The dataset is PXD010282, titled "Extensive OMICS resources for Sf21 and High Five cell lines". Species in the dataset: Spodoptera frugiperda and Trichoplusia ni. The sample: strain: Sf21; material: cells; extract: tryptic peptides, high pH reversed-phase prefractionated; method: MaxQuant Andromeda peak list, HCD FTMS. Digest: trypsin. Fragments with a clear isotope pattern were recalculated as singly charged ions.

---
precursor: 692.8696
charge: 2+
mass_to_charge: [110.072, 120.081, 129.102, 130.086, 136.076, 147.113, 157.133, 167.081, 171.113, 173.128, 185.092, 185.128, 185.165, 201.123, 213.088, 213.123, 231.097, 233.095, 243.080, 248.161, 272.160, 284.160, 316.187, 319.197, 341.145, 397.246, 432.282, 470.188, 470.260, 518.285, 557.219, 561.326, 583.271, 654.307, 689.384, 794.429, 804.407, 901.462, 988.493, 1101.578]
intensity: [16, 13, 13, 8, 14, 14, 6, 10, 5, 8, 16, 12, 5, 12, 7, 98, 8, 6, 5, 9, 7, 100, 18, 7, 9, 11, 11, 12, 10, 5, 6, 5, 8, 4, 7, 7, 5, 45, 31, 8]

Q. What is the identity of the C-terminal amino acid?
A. The residue is lysine (K).

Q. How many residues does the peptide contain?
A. Residue count: 13.

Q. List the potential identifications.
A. [Acetyl]-AVALSPDQELATK
Conf.: 99%

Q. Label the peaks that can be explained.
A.
  129.102 y1-H2O
  130.086 y1-NH3
  147.113 y1
  167.081 int. SP-H2O
  171.113 int. VA
  173.128 int. LS-CO
  185.092 int. SP
  185.128 a2
  201.123 int. LS
  213.088 int. PD
  213.123 b2
  248.161 y2
  272.160 int. ALS
  284.160 b3
  319.197 y3
  341.145 int. PDQ
  397.246 b4
  432.282 y4
  470.188 int. PDQE
  561.326 y5
  583.271 int. PDQEL
  654.307 int. PDQELA
  689.384 y6
  804.407 y7
  901.462 y8
  988.493 y9
  1101.578 y10

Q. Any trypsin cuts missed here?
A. No missed cleavages.

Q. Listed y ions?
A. y1, y2, y3, y4, y5, y6, y7, y8, y9 and y10.